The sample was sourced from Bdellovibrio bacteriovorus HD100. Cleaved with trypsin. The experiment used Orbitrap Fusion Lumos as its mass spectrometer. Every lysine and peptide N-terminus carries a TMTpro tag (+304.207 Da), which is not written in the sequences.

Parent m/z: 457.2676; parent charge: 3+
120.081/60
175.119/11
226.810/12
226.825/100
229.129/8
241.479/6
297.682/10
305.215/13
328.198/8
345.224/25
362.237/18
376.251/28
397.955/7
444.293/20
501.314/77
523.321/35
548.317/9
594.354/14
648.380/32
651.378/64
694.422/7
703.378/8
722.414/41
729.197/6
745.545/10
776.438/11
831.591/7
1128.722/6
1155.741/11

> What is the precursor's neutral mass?
The m/z less the proton mass (1.00728), all multiplied by 3, is 1368.781 Da.

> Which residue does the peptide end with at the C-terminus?
Arginine [R].

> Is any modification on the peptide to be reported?
No modification to report.

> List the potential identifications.
1) AFAGAFGVVAR, 99%

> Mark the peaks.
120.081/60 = immonium F
175.119/11 = y_1
226.810/12 = ?
226.825/100 = ?
229.129/8 = y_2-NH3
241.479/6 = ?
297.682/10 = ?
305.215/13 = intact tag
328.198/8 = y_3-NH3
345.224/25 = y_3
362.237/18 = ?
376.251/28 = b_1
397.955/7 = ?
444.293/20 = y_4
501.314/77 = y_5
523.321/35 = b_2
548.317/9 = ?
594.354/14 = b_3
648.380/32 = y_6
651.378/64 = b_4
694.422/7 = a_5
703.378/8 = ?
722.414/41 = b_5
729.197/6 = ?
745.545/10 = ?
776.438/11 = y_8
831.591/7 = ?
1128.722/6 = ?
1155.741/11 = ?

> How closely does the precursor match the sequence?
Referenced to the computed m/z of 457.2686, the error is -2.1 ppm.

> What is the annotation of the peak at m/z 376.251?
You are looking at b_1 at m/z 376.251, which corresponds to the first residue (A), charge 1+.